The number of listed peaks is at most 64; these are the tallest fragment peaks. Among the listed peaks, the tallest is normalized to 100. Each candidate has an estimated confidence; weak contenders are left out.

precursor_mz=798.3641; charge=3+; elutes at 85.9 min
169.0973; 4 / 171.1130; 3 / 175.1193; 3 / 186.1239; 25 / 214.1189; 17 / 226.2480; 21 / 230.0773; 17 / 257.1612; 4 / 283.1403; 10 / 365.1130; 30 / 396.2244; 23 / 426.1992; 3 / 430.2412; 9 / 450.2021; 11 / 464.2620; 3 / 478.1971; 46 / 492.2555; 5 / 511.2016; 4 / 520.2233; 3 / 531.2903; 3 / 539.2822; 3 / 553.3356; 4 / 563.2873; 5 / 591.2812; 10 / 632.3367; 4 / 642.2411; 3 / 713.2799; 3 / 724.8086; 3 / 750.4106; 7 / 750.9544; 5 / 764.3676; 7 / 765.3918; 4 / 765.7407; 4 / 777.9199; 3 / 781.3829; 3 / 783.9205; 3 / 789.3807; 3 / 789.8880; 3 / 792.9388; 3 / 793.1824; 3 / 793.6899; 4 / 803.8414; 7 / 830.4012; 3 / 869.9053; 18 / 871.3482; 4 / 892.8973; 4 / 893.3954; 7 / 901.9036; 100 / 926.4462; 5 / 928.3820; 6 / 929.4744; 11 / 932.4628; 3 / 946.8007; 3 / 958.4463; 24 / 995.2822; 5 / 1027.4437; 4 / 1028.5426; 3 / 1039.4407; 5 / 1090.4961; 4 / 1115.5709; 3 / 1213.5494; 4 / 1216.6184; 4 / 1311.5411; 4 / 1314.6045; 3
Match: NVC(triox)IIPVSAHGTNPASAAMC(cam)GM(ox)K
ID confidence: fair
Next best: NVC(triox)IIPVSAHGTNPASAAM(ox)C(cam)GMK (speculative)
The doubt is over which residue is modified.
Peaks accounted for for the first candidate:
ion	m/z
y(18)++	901.9036
b(4)	478.1971
b(3)	365.1130
a(2)	186.1239
y(19)++	958.4463
y(18)-CH4SO++	869.9053
b(2)	214.1189
a(4)	450.2021
int(NPA)	283.1403
b(5)	591.2812
y(16)++	803.8414
y(18)-NH3++	893.3954
int(PVSAH)	492.2555
y(10)	1039.4407
a(5)	563.2873
y(19)-CH4SO++	926.4462
y(13)	1311.5411
int(PA)	169.0973
y(8)	871.3482
y(18)-H2O++	892.8973
y(4)	511.2016
y(6)	713.2799
y(10)++	520.2233
y(14)++	724.8086
y(5)	642.2411

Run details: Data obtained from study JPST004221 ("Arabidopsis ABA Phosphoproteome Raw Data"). The sample was obtained from Arabidopsis thaliana. Peptides were generated by digestion with trypsin. For these measurements the instrument was Q Exactive and fragmentation was done by HCD.